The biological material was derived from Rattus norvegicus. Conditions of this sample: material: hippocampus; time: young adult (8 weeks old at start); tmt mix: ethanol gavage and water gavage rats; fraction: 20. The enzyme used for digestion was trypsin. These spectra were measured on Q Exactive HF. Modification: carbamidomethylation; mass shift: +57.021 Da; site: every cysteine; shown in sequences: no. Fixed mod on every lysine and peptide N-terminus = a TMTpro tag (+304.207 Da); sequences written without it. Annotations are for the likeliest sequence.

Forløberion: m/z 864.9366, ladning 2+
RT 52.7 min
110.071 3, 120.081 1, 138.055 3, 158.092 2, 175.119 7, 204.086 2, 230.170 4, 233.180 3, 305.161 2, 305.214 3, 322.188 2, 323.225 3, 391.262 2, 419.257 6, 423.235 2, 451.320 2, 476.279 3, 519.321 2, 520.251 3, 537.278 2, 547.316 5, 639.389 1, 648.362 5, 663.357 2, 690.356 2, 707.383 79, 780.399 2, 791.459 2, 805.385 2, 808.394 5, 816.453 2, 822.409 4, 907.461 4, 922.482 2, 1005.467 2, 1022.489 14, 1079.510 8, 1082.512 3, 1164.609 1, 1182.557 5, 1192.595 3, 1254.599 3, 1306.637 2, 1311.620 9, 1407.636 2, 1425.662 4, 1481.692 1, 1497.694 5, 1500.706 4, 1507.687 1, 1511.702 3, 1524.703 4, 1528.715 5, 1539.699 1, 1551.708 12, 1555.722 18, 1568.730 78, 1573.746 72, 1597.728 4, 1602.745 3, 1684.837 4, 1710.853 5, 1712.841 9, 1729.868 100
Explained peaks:
immonium F: 120.081
y1-NH3: 158.092
y1: 175.119
y2-NH3: 305.161
whole tag: 305.214
y2: 322.188
a1: 391.262
b1: 419.257
y3: 423.235
b2: 476.279
a3: 519.321
y4-NH3: 520.251
y4: 537.278
b3: 547.316
b4: 648.362
y6-NH3: 690.356
y6: 707.383
a5: 780.399
y7-NH3: 805.385
b5: 808.394
y7: 822.409
b6: 907.461
b7-NH3: 1005.467
b7: 1022.489
b8: 1079.510
y10: 1182.557
b9: 1192.595
b10: 1306.637
Peptide: NGATCVDGLNTFR
Chance of being right: 99%
Mods: only the fixed ones; Molecular formula: C66[13C]7H118N20[15N]2O24S; Error: +0.1 ppm; Intensity explained: 32%; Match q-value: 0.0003; Observed mass: 1727.859 Da